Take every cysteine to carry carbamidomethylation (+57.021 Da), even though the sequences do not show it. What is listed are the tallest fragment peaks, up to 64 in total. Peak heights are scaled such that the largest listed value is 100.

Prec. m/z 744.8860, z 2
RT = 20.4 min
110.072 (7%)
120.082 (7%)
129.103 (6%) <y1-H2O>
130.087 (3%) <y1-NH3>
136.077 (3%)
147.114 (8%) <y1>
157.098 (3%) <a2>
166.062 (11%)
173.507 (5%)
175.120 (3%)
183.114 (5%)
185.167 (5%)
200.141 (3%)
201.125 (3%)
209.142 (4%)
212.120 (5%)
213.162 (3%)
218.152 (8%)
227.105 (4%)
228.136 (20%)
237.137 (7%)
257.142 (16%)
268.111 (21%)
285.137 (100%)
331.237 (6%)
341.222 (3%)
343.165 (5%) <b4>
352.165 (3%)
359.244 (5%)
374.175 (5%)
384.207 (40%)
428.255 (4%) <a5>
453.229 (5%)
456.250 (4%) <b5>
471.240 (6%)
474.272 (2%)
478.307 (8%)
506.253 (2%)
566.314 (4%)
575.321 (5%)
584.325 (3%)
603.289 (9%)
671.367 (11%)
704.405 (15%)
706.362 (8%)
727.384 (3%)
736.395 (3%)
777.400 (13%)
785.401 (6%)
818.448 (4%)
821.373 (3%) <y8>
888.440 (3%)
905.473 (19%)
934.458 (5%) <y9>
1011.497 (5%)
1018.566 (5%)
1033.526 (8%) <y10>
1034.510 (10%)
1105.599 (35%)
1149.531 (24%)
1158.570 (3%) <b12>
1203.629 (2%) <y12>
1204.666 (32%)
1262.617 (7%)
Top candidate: SPTGIVLMNMGGPSK - 90%
Formula: C63H109N17O20S2; Monoisotopic mass: 1487.7476 Da; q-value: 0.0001; Protein match: Ferrochelatase, mitochondrial (HEM15, P16622); Position in protein: 37-51; Residues the ladder does not order: S1-T3, M8-G12, P13-S14

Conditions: Species of origin: Saccharomyces cerevisiae. Experimental condition: method: nano C18 LC, Orbitrap Fusion DDA, label-free. The digestion used trypsin. The data were collected using HCD fragmentation.